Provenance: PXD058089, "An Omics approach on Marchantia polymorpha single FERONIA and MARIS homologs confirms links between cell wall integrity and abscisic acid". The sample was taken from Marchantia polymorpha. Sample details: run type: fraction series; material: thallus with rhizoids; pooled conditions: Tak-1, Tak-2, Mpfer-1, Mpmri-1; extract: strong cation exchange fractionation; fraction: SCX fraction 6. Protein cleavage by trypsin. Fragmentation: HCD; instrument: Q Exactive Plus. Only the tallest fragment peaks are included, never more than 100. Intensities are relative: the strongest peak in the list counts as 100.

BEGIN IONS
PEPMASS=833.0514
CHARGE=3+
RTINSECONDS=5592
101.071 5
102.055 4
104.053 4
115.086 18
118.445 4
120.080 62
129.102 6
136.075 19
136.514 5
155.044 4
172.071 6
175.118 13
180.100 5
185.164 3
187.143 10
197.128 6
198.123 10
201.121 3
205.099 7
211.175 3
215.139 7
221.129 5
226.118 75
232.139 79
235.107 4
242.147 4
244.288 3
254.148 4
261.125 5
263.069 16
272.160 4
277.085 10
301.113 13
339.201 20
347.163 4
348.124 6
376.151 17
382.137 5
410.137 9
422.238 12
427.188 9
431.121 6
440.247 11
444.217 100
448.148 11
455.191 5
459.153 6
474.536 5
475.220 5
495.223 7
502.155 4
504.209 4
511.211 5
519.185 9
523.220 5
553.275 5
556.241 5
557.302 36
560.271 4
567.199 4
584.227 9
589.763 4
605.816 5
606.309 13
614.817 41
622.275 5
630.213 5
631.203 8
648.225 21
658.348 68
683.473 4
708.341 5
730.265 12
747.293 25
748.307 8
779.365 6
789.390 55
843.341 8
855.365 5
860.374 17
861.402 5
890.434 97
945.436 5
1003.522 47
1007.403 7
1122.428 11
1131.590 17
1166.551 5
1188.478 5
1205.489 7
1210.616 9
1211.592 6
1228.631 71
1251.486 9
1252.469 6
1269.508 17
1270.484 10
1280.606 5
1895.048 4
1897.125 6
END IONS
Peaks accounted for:
y1	175.118
y2	232.139
y3	347.163
y4	444.217
y5	557.302
y6	658.348
y7	789.390
y8	890.434
y9	1003.522
y10	1131.590
y11	1228.631
y11++	614.817
b2	172.071
b3	301.113
b4	448.148
b5	519.185
b6	648.225
b7	747.293
b8	860.374
b9	1007.403
b10	1122.428
b11	1269.508
y4-NH3	427.188
y11-H2O	1210.616
y11-NH3	1211.592
y11-H2O++	605.816
y11-NH3++	606.309
b2-NH3	155.044
b4-NH3	431.121
b5-NH3	502.155
b6-CH4SO	584.227
b6-H2O	630.213
b6-NH3	631.203
b7-NH3	730.265
b8-NH3	843.341
b11-H2O	1251.486
b11-NH3	1252.469
LT-CO internal	187.143
LT-H2O internal	197.128
PQ-CO internal	198.123
LT internal	215.139
PQ internal	226.118
QL internal	242.147
LM(+15.99) internal	261.125
M(+15.99)D internal	263.069
EM(+15.99) internal	277.085
PQL internal	339.201
EM(+15.99)A internal	348.124
LM(+15.99)D internal	376.151
M(+15.99)DF internal	410.137
PQLT internal	440.247
VLM(+15.99)D internal	475.220
LM(+15.99)DF internal	523.220
immonium Q	101.071
immonium E	102.055
immonium M	104.053
immonium F	120.080
Top candidate: GNEM(+15.99)AEVLM(+15.99)DFPQLTMTLPDGR
Match confidence: almost certain
Elemental formula: C105H169N27O37S3
Intensity explained: 82%
Bond coverage: 20 of 21
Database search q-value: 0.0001
Measured neutral mass: 2496.132 Da